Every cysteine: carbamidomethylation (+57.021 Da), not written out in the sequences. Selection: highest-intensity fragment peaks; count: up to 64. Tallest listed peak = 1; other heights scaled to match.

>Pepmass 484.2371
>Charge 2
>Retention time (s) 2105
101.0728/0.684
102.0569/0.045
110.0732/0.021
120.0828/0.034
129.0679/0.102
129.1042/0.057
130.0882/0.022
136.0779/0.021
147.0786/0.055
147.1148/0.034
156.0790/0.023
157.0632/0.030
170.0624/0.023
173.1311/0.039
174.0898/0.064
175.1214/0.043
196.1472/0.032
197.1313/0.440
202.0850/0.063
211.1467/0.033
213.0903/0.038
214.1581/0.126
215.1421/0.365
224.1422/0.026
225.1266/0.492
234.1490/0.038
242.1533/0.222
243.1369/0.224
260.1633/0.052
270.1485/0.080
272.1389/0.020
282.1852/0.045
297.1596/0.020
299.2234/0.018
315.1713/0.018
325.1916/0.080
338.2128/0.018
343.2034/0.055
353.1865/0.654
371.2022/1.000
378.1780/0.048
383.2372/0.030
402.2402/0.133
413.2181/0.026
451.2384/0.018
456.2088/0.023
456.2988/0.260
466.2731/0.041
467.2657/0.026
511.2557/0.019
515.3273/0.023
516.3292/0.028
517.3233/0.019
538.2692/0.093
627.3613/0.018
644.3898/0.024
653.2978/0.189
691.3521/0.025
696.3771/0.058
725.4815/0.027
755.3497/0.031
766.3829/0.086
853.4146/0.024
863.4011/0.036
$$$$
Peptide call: NSIDSFER (prob. 90%)
Elemental formula: C40H62N12O16
Precursor error: +19.6 ppm
Intensity explained: 10%
Bonds covered: 6 of 7
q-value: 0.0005
Source protein: Uncharacterized protein (CNY62_00430, A0A1D2L5Z1)
Location: 447-454
Species: Brochothrix thermosphacta
Neutral mass: 966.460 Da
Stretches of unproven order: F6-E7
Assignments: y1 175.1214, y3 451.2384, y4 538.2692, y5 653.2978, y6 766.3829, y7 853.4146, b2 202.0850, b3 315.1713, b3-H2O 297.1596, a2 174.0898, imm(E) 102.0569, imm(F) 120.0828

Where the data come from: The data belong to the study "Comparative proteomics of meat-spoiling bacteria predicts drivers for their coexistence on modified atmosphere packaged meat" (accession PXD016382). Experimental condition: material: bacterial cells; medium: meat simulation medium; time: exponential growth phase. The digestion used trypsin. Data were collected with HCD fragmentation on Q Exactive HF-X.